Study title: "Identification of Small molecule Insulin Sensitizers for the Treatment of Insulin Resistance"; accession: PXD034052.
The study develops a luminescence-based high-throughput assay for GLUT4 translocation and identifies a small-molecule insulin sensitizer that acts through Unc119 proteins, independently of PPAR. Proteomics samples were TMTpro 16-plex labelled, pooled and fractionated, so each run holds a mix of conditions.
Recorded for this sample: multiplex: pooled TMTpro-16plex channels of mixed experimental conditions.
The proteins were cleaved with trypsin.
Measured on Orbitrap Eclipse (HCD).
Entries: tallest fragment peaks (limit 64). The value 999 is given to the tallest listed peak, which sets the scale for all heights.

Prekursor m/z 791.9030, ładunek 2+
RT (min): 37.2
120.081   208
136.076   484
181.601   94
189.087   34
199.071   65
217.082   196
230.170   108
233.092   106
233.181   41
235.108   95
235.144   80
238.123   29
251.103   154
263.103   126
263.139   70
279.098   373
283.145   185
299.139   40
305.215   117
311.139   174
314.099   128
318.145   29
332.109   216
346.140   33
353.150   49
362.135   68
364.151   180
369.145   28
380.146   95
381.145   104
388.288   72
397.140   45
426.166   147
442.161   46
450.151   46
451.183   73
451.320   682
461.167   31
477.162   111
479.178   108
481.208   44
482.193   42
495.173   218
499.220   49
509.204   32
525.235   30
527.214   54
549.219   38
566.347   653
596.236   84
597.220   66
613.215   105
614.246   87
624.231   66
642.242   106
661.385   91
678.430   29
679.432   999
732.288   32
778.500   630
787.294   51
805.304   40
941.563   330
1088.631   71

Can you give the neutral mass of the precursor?
M = (m/z − 1.00728) × 2 = 1581.791 Da.

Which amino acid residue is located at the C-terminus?
Lysine [K].

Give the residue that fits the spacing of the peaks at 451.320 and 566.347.
Taking the difference yields 115.027, in agreement with aspartate (D), residue mass 115.027.

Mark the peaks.
* 451.320 = y1
* 566.347 = y2
* 679.432 = y3
* 778.500 = y4
* 941.563 = y5
* 1088.631 = y6
* 279.098 = b2
* 380.146 = b3
* 495.173 = b4
* 642.242 = b5
* 805.304 = b6
* 362.135 = b3-H2O
* 477.162 = b4-H2O
* 624.231 = b5-H2O
* 787.294 = b6-H2O
* 251.103 = a2
* 614.246 = a5
* 189.087 = internal DT-CO
* 199.071 = internal DT-H2O
* 217.082 = internal DT
* 235.108 = internal DF-CO
* 235.144 = internal YV-CO
* 263.103 = internal DF
* 263.139 = internal YV
* 283.145 = internal FY-CO
* 311.139 = internal FY
* 314.099 = internal DTD-H2O
* 332.109 = internal DTD
* 346.140 = internal TDF-H2O
* 364.151 = internal TDF
* 426.166 = internal DFY
* 479.178 = internal DTDF
* 525.235 = internal DFYV
* 527.214 = internal TDFY
* 120.081 = immonium F
* 136.076 = immonium Y
* 305.215 = whole tag

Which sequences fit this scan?
YDTDFYVLDK(+304.21)
Match confidence: confident

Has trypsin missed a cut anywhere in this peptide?
No.